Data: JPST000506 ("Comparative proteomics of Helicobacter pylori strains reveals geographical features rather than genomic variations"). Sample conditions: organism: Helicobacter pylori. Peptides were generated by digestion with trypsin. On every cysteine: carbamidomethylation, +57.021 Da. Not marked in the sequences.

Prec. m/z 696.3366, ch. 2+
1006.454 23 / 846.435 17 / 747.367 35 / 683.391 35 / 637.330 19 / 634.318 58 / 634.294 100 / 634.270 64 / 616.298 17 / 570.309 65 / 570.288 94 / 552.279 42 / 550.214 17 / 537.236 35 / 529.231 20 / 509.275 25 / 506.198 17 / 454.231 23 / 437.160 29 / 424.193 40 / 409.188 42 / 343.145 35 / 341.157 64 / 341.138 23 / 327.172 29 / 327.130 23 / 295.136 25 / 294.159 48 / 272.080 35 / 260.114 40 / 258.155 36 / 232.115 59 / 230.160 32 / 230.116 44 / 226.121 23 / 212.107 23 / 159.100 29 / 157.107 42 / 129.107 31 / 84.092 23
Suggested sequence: GVTQCVIPGADM[Oxidation]K (high, 90%)
Modified residues: oxidation on M12
Molecular formula: C57H98N16O20S2
Calculated mass: 1390.6585 Da
Error: +0.1 ppm
Intensity explained: 21%
Bond coverage: 5 of 12
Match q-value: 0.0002
Assignments: 537.236 [y5]; 570.288 [y6-CH4SO]; 634.294 [y6]; 747.367 [y7]; 846.435 [y8]; 1006.454 [y9]